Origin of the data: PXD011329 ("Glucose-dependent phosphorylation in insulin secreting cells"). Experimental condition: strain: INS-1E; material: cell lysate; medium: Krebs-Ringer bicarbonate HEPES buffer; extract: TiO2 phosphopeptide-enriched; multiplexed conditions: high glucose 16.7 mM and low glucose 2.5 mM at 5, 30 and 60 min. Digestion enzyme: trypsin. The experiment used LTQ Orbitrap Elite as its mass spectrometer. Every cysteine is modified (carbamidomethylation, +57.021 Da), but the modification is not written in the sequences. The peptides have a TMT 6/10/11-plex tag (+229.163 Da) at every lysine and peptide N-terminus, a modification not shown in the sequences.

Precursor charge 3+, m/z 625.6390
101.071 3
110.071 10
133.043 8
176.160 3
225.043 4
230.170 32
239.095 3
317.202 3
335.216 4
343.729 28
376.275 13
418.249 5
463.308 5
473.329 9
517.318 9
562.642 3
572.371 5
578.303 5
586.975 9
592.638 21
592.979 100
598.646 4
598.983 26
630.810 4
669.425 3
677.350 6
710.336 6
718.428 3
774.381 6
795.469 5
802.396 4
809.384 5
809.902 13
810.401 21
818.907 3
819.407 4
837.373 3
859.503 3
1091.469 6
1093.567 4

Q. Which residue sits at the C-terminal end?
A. K, lysine.

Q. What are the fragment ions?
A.
101.071	Imm-Q
133.043	Imm-C(cam)
230.170	cleaved tag
317.202	b1
335.216	y4-NH3++
343.729	y4++
376.275	y1
418.249	b2
517.318	b3
572.371	y3-NH3
592.979	p-H3PO4+++
630.810	y9-H3PO4++
669.425	y4-NH3
677.350	b4
809.384	a5
837.373	b5

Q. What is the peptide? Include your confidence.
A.
1) STVCCQGS[+79.9663]PGRK: 99%

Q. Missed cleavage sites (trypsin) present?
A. Cleavage was missed after R11, for a total of 1.